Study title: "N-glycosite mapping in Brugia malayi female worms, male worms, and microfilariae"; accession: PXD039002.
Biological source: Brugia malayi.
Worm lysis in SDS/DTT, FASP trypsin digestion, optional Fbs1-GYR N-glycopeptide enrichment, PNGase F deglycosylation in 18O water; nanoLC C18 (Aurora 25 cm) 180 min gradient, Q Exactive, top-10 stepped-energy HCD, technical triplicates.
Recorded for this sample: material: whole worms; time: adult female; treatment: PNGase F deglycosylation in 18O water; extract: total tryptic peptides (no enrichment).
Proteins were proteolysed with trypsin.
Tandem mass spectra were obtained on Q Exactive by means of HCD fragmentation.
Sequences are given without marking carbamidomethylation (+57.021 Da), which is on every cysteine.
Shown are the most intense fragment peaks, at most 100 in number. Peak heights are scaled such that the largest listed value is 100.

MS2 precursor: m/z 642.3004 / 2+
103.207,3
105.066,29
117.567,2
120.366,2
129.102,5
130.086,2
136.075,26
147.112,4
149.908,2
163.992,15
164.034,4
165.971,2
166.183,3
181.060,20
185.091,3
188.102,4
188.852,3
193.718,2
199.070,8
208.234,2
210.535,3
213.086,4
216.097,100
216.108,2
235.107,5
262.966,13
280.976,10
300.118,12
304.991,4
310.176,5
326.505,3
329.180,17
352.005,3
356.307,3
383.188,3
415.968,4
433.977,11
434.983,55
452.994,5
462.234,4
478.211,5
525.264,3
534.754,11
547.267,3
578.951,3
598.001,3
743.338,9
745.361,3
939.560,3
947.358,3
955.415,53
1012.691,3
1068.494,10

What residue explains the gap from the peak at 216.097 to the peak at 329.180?
The interval measures 113.083 and matches leucine or isoleucine (L/I), residue mass 113.084.

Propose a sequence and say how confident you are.
SQLPDSMSGAYK - almost certain, 99%

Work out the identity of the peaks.
147.112 → y1+
310.176 → y2+
525.264 → y5+
743.338 → y7+
955.415 → y9+
478.211 → y9++
1068.494 → y10+
534.754 → y10++
216.097 → b2+
329.180 → b3+
129.102 → y1-H2O+
130.086 → y1-NH3+
199.070 → b2-NH3+
188.102 → a2+
185.091 → int. PD-CO
213.086 → int. PD
235.107 → int. AY
300.118 → int. PDS
136.075 → imm. Y